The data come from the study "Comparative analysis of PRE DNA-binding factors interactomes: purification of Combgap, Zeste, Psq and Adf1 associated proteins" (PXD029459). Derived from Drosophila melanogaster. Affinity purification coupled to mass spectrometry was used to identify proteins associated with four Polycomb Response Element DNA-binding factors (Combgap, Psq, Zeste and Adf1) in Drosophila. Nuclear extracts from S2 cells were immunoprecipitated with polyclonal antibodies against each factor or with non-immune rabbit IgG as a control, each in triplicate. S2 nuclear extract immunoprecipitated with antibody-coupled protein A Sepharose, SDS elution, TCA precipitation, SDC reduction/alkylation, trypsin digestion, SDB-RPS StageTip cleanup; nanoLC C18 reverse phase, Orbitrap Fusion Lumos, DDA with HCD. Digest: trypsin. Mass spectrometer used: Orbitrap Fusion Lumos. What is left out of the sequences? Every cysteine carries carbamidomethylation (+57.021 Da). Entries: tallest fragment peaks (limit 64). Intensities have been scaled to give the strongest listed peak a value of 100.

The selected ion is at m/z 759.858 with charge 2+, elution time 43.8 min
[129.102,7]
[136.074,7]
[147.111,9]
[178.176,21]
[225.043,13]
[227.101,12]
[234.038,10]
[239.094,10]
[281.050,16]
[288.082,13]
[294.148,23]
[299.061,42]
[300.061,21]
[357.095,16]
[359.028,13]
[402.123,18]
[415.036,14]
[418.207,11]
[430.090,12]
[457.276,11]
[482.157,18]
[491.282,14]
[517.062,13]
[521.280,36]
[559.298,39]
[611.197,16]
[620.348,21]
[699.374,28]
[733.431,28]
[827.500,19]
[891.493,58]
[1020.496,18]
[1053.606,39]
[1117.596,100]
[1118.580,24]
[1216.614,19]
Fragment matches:
147.111 y1 +K
294.148 y2 +M(+15.99)
521.280 y4 +NI
620.348 y5 +V
733.431 y6 +L
891.493 y8 +SA
1117.596 y10 +PE
559.298 y10++
288.082 b3 +DGD
402.123 b4 +N
129.102 y1-H2O
457.276 y4-CH4SO
827.500 y8-CH4SO
482.157 b5-NH3
611.197 b6-NH3
227.101 int(PE)
Interpretation: DGDNPESALVNIM(+15.99)K
Certainty: very strong
Elemental formula: C62H103N17O25S
Theoretical neutral mass: 1517.7032 Da
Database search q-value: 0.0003
Protein: Calcyclin-binding protein (Dmel\CG3226, Q9W3Y3)
Position in protein: 176-189
Taxon: Drosophila melanogaster
Observed mass: 1517.701 Da
Residues the ladder does not order: D1-D3, P5-E6, S7-A8, N11-I12